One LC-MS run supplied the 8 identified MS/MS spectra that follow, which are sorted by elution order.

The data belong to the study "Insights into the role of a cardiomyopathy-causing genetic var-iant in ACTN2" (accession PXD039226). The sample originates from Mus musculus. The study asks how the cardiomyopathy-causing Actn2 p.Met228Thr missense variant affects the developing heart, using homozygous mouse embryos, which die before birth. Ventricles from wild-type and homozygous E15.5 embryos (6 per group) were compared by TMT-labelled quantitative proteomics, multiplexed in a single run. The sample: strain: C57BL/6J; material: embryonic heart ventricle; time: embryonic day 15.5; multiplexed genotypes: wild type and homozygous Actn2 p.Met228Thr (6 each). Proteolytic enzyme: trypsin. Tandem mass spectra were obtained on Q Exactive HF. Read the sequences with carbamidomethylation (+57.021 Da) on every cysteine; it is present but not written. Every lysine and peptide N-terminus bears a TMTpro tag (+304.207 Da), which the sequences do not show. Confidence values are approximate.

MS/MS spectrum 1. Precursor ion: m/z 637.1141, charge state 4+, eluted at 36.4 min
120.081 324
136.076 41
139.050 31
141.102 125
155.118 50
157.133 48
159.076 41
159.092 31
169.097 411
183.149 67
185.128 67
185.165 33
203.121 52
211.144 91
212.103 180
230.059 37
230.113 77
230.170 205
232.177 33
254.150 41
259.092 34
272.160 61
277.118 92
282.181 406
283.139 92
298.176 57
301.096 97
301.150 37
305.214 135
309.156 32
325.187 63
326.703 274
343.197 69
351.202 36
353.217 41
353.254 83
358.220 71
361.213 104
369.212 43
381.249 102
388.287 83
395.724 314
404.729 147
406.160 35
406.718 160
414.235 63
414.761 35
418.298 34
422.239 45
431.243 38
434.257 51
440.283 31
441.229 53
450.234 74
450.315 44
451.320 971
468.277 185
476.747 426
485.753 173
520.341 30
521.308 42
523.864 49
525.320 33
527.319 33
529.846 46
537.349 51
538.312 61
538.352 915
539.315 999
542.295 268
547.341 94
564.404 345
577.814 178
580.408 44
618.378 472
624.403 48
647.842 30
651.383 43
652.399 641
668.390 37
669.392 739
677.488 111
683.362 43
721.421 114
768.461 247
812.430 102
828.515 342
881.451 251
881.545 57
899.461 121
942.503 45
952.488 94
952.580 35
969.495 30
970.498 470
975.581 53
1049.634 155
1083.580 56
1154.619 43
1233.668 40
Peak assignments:
y1: 451.32
y2: 538.35
y3: 669.39
y4: 768.46
y5: 881.55
y6: 952.58
y7: 1049.63
y7^2: 525.32
b1: 468.28
b2: 539.32
b3: 652.40
b4: 812.43
b5: 899.46
b6: 970.50
b7: 1083.58
b8: 1154.62
y2-H2O: 520.34
y3-H2O: 651.38
b2-H2O: 521.31
b5-H2O: 881.45
b6-H2O: 952.49
a1: 440.28
a3: 624.40
a6: 942.50
PA-CO internal: 141.10
AI-CO internal: 157.13
SA internal: 159.08
PA internal: 169.10
LP-CO internal: 183.15
AI internal: 185.13
LP internal: 211.14
AAS-H2O internal: 212.10
AAS internal: 230.11
SAL-H2O internal: 254.15
SAL internal: 272.16
ALP internal: 282.18
AASA internal: 301.15
SALA internal: 343.20
ALPA internal: 353.22
SALP internal: 369.21
PALV internal: 381.25
imm(Y): 136.08
cleaved tag: 305.21
Match: YAICSALAASALPALVMSK (very strong, 99%)
Modifications: only the fixed ones
Elemental formula: C102[13C]14H195N23[15N]4O31S2
Backbone bonds with an ion: 15 of 18
Source protein: Large ribosomal subunit protein uL4 (Rpl4, Q9D8E6)
Taxon: Mus musculus
Residues whose order the peaks leave open: A9-L12

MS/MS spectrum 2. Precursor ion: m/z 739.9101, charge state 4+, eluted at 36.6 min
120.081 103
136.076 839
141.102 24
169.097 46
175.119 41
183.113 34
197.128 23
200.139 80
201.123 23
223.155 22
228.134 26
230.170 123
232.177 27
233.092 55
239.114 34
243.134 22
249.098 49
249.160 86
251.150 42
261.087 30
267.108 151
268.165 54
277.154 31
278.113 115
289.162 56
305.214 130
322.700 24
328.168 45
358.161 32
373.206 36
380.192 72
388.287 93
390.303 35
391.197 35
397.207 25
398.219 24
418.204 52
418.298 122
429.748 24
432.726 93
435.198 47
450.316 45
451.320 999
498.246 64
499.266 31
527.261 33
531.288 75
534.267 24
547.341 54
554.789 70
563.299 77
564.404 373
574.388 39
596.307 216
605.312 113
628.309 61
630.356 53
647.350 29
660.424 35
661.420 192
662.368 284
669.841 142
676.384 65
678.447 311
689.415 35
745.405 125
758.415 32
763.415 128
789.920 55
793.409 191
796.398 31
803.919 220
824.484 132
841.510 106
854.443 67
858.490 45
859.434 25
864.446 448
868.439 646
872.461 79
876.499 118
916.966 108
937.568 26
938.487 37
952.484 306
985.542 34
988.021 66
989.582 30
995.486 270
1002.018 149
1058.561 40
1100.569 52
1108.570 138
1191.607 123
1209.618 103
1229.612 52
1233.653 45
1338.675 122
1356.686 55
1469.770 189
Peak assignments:
y1: 451.32
y2: 564.40
y3: 678.45
y4: 841.51
b1: 418.30
b2: 547.34
b3: 662.37
b4: 793.41
b5: 864.45
b6: 995.49
b7: 1108.57
b8: 1209.62
b9: 1356.69
b10: 1469.77
b11^2: 803.92
b12^2: 868.44
b13^2: 916.97
b14^2: 952.48
b15^2: 1002.02
b16^2: 1058.56
y3-NH3: 661.42
y4-NH3: 824.48
y5-NH3: 937.57
b8-H2O: 1191.61
b9-H2O: 1338.68
b12-H2O^2: 859.43
a1: 390.30
PA-CO internal: 141.10
PA internal: 169.10
NL-CO internal: 200.14
LH-CO internal: 223.16
NL internal: 228.13
HE-CO internal: 239.11
HE-H2O internal: 249.10
LY-CO internal: 249.16
LH internal: 251.15
HE internal: 267.11
PAV internal: 268.17
LY internal: 277.15
YN internal: 278.11
LHE internal: 380.19
LYN internal: 391.20
EPAV internal: 397.21
FLH internal: 398.22
HEPA internal: 435.20
TFLH internal: 499.27
FLHE internal: 527.26
imm(F): 120.08
imm(Y): 136.08
cleaved tag: 305.21
Match: IEDMAMLTFLHEPAVLYNLK (very strong, 99%)
Modifications: only the fixed ones
Elemental formula: C124[13C]14H220N26[15N]4O36S2
Backbone bonds with an ion: 19 of 19
Residues whose order the peaks leave open: none

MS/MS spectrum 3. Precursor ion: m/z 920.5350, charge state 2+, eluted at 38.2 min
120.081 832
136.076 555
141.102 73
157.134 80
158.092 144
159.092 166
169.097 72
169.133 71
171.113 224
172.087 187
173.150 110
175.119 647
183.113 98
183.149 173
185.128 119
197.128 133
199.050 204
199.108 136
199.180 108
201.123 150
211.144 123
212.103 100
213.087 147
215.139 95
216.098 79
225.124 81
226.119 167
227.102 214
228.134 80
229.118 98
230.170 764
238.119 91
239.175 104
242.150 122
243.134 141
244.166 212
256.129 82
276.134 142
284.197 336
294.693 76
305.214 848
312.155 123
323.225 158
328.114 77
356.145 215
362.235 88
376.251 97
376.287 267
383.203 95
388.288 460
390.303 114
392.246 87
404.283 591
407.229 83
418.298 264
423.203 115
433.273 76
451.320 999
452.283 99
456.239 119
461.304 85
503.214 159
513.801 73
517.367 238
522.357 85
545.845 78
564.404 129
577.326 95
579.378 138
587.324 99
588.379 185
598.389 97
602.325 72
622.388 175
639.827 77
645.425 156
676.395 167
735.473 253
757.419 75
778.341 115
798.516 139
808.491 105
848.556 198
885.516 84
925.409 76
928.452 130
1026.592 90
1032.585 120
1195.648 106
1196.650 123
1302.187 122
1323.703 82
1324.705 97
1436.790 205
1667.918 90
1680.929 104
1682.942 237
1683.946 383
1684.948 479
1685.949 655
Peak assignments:
y1: 175.12
y6: 602.33
y9: 885.52
y10: 1032.59
y11: 1195.65
y12: 1323.70
y13: 1436.79
b1: 404.28
b2: 517.37
b3: 645.43
b4: 808.49
b6: 1026.59
y1-NH3: 158.09
a1: 376.29
AIG internal: 242.15
AVI internal: 284.20
imm(F): 120.08
imm(Y): 136.08
cleaved tag: 305.21
y11+i: 1196.65
y12+i: 1324.71
Match: VIQYFAVIAAIGDR (very strong, 99%)
Modifications: only the fixed ones
Elemental formula: C80[13C]7H139N19[15N]2O22
Backbone bonds with an ion: 8 of 13
Source protein: Myosin-7 (Myh7, Q91Z83)
Taxon: Mus musculus
Residues whose order the peaks leave open: V7-I8, A9-D13

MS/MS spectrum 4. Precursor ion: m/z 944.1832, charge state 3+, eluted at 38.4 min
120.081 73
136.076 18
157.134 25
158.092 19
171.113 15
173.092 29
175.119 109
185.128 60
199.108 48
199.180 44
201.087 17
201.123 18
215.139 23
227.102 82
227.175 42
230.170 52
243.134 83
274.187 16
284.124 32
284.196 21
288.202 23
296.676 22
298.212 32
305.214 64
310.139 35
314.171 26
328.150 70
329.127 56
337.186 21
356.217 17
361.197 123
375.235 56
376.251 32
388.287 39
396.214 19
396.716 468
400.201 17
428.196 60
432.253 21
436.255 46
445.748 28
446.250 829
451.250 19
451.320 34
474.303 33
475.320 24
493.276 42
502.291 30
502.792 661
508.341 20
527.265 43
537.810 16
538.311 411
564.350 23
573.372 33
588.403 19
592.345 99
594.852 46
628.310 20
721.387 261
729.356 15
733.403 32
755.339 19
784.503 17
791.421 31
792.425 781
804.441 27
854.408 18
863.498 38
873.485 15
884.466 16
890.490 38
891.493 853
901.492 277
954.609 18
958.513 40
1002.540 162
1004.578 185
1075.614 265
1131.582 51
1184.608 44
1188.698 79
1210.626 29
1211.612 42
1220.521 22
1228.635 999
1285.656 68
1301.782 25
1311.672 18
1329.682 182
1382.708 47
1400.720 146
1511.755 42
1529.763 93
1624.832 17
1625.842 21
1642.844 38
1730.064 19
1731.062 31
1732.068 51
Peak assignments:
y1: 175.12
y2: 288.20
y3: 375.24
y4: 474.30
y5: 573.37
y6: 733.40
y7: 804.44
y8: 901.49
y8^2: 451.25
y9: 1002.54
y10: 1131.58
y11: 1228.64
y12: 1329.68
y13: 1400.72
y14: 1529.76
y15: 1642.84
b1: 436.26
b2: 493.28
b3: 592.35
b4: 721.39
b5: 792.43
b6: 891.49
b7: 1004.58
b8: 1075.61
b9: 1188.70
b10: 1301.78
y1-NH3: 158.09
y8-NH3: 884.47
y11-H2O: 1210.63
y11-NH3: 1211.61
y12-H2O: 1311.67
y13-H2O: 1382.71
y14-H2O: 1511.76
y15-H2O: 1624.83
b6-H2O: 873.49
a3: 564.35
a6: 863.50
IA-CO internal: 157.13
AV internal: 171.11
AT internal: 173.09
IA internal: 185.13
TP internal: 199.11
LL-CO internal: 199.18
EA internal: 201.09
SL internal: 201.12
LE-CO internal: 215.14
PE internal: 227.10
LL internal: 227.18
LE internal: 243.13
AVI internal: 284.20
IAL internal: 298.21
TPE-H2O internal: 310.14
LEA internal: 314.17
TPE internal: 328.15
PAC internal: 329.13
LLE internal: 356.22
PACV internal: 428.20
PACVV internal: 527.27
cleaved tag: 305.21
y15-H2O+i: 1625.84
Match: MGVEAVIALLEATPETPACVVSLR (very strong, 99%)
Modifications: only the fixed ones
Elemental formula: C118[13C]7H213N29[15N]2O38S2
Backbone bonds with an ion: 23 of 23
Source protein: ATP-dependent 6-phosphofructokinase, platelet type (Pfkp, Q9WUA3)
Taxon: Mus musculus
Residues whose order the peaks leave open: none

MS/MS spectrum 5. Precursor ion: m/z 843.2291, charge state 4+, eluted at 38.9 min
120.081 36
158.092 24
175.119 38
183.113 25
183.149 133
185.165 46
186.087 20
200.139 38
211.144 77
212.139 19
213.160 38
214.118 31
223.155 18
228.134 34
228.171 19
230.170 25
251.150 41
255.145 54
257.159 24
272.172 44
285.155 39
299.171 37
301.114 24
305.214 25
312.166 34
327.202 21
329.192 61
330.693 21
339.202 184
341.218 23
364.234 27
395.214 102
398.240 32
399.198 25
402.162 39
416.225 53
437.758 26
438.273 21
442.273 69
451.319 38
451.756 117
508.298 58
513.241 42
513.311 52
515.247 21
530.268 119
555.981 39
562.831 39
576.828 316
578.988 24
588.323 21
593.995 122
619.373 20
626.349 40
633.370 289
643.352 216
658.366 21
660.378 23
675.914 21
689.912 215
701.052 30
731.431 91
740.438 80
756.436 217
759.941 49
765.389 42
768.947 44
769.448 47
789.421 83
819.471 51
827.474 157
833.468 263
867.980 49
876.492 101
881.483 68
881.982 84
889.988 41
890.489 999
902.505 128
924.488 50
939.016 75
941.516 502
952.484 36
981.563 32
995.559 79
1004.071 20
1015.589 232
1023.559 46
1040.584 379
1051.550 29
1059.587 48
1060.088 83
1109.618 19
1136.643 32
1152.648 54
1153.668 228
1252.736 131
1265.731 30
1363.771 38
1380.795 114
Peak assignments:
y1: 175.12
y2: 272.17
y3: 329.19
y4: 416.23
y5: 530.27
y6: 643.35
y7: 756.44
y8: 827.47
y9: 941.52
y10: 1040.58
y11: 1153.67
y12: 1252.74
y13: 1380.80
b1: 442.27
b2: 513.31
b2^2: 257.16
b3: 660.38
b3^2: 330.69
b4: 789.42
b4^2: 395.21
b5: 902.51
b5^2: 451.76
b6: 1015.59
b6^2: 508.30
b7: 1152.65
b7^2: 576.83
b8: 1265.73
b8^2: 633.37
b9^2: 689.91
b10^2: 740.44
b11^2: 768.95
b12^2: 833.47
b12^3: 555.98
b13^2: 890.49
b13^3: 594.00
b14^2: 939.02
b14^3: 626.35
b15^2: 995.56
b16^2: 1059.59
y1-NH3: 158.09
y2-NH3: 255.15
y3-NH3: 312.17
y4-NH3: 399.20
y5-NH3: 513.24
y9-NH3: 924.49
y10-NH3: 1023.56
y11-NH3: 1136.64
y13-NH3: 1363.77
b10-H2O^2: 731.43
b11-H2O^2: 759.94
b13-H2O^2: 881.48
b13-NH3^2: 881.98
PL-CO internal: 183.15
VL-CO internal: 185.17
NA internal: 186.09
QV-CO internal: 200.14
PL internal: 211.14
VL internal: 213.16
VN internal: 214.12
IH-CO internal: 223.16
QV internal: 228.13
IH internal: 251.15
VNA internal: 285.16
NAI internal: 299.17
GEN internal: 301.11
LVN internal: 327.20
PLQ internal: 339.20
LQV internal: 341.22
IIH internal: 364.23
LVNA internal: 398.24
TGEN internal: 402.16
PLQV internal: 438.27
imm(F): 120.08
cleaved tag: 305.21
b11^2+i: 769.45
b16^2+i: 1060.09
Match: HAFEIIHLLTGENPLQVLVNAIINSGPR (very strong, 99%)
Modifications: only the fixed ones
Elemental formula: C147[13C]7H250N40[15N]2O42
Backbone bonds with an ion: 27 of 27
Source protein: Small ribosomal subunit protein uS7 (Rps5, P97461)
Taxon: Mus musculus
Residues whose order the peaks leave open: none

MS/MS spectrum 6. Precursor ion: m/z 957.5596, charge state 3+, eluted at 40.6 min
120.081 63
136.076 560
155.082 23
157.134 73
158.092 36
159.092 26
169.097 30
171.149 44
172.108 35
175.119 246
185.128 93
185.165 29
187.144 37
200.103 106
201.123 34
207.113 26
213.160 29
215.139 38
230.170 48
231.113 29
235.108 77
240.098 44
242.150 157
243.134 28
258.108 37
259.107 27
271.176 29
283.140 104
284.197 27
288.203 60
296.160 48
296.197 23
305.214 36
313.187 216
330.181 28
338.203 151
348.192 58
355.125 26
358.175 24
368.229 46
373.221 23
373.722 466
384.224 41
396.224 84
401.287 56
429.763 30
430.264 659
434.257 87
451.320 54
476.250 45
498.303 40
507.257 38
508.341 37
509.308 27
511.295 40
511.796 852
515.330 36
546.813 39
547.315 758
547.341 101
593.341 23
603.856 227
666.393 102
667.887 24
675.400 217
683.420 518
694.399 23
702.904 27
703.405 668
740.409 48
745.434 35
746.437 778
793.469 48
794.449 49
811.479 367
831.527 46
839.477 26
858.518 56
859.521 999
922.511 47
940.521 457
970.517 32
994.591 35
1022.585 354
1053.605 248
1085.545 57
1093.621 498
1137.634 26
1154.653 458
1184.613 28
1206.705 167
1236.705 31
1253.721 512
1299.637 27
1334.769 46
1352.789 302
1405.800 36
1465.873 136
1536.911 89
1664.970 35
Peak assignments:
y1: 175.12
y2: 288.20
y3: 401.29
y4: 515.33
y6: 683.42
y7: 811.48
y8: 940.52
y9: 1053.61
y10: 1154.65
y11: 1253.72
y12: 1352.79
y13: 1465.87
y14: 1536.91
y15: 1664.97
b1: 434.26
b2: 547.34
b3: 675.40
b4: 746.44
b5: 859.52
b6: 1022.59
b7: 1093.62
b8: 1206.71
b9: 1334.77
b10: 1405.80
y1-NH3: 158.09
y2-NH3: 271.18
y4-NH3: 498.30
y6-NH3: 666.39
y7-NH3: 794.45
y8-H2O: 922.51
y10-NH3: 1137.63
y11-NH3: 1236.71
y12-H2O^2: 667.89
a5: 831.53
a6: 994.59
AL-CO internal: 157.13
PA internal: 169.10
QA-CO internal: 172.11
AL internal: 185.13
LV-CO internal: 185.17
TL-CO internal: 187.14
QA internal: 200.10
VT internal: 201.12
YA-CO internal: 207.11
LV internal: 213.16
TL internal: 215.14
YA internal: 235.11
EQ-H2O internal: 240.10
LQ internal: 242.15
LE internal: 243.13
EQ internal: 258.11
PAN internal: 283.14
ALV internal: 284.20
LQA internal: 313.19
ALY internal: 348.19
ALQA internal: 384.22
PANL internal: 396.22
QALY internal: 476.25
PANLL internal: 509.31
imm(Y): 136.08
cleaved tag: 305.21
Match: ELQALYALQALVVTLEQPANLLR (very strong, 99%)
Modifications: only the fixed ones
Elemental formula: C125[13C]7H221N31[15N]2O37
Backbone bonds with an ion: 21 of 22
Source protein: Eukaryotic translation initiation factor 4 gamma 1 (Eif4g1, Q6NZJ6)
Taxon: Mus musculus
Residues whose order the peaks leave open: P18-A19

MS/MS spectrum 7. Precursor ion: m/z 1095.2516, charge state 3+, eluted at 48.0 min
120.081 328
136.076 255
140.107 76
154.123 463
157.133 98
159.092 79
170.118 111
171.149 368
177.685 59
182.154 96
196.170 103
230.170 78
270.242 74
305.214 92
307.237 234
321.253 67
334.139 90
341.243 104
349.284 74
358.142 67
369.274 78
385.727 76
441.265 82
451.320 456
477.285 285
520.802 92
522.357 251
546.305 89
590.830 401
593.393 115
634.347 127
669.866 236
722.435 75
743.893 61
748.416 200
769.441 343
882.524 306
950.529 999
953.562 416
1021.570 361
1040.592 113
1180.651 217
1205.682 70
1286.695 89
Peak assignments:
y1: 451.32
y2: 522.36
y3: 593.39
y4: 722.44
y6: 950.53
y7: 1021.57
y9: 1205.68
b4: 769.44
b5: 882.52
b6: 953.56
b7: 1040.59
b9-H2O: 1180.65
FAD internal: 334.14
PME internal: 358.14
imm(F): 120.08
imm(Y): 136.08
cleaved tag: 305.21
Match: TSLYLASSASAEFFADIALAPMEAAK (strong, 90%)
Modifications: only the fixed ones
Elemental formula: C137[13C]14H237N29[15N]4O45S
Backbone bonds with an ion: 11 of 25
Source protein: Solute carrier family 25 member 3 (Slc25a3, Q8VEM8)
Taxon: Mus musculus
Residues whose order the peaks leave open: T1-Y4, S8-I17, A18-L19, P21-M22

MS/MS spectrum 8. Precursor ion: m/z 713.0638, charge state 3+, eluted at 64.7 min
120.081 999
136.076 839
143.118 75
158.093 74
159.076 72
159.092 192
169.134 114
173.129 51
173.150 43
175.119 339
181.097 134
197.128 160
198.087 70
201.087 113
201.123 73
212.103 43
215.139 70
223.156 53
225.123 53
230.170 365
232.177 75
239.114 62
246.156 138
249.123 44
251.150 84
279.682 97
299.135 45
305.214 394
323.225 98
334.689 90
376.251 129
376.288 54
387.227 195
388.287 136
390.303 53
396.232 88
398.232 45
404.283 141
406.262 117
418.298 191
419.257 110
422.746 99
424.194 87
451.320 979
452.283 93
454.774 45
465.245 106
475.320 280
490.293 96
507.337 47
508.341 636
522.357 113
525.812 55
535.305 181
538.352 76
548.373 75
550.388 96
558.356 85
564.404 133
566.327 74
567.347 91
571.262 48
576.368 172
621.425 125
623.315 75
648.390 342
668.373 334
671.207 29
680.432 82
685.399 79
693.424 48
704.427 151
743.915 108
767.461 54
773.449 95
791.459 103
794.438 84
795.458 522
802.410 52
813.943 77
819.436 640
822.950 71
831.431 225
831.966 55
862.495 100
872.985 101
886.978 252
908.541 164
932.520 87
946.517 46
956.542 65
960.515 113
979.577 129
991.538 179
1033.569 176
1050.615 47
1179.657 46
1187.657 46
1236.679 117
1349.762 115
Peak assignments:
y1: 175.12
y2: 246.16
y5: 623.32
y7: 819.44
y8: 932.52
y9: 1033.57
b1: 376.25
b2: 475.32
b3: 576.37
b4: 704.43
b5: 791.46
b6: 862.50
b7: 991.54
y1-NH3: 158.09
y7-NH3: 802.41
b3-H2O: 558.36
b5-H2O: 773.45
b9-H2O: 1187.66
a3: 548.37
imm(F): 120.08
cleaved tag: 305.21
Match: AVTQSAEITIPVTFEAR (very strong, 99%)
Modifications: only the fixed ones
Elemental formula: C89[13C]7H158N22[15N]2O30
Backbone bonds with an ion: 13 of 16
Source protein: Heat shock protein beta-1 (Hspb1, P14602)
Taxon: Mus musculus
Residues whose order the peaks leave open: P11-V12, T13-E15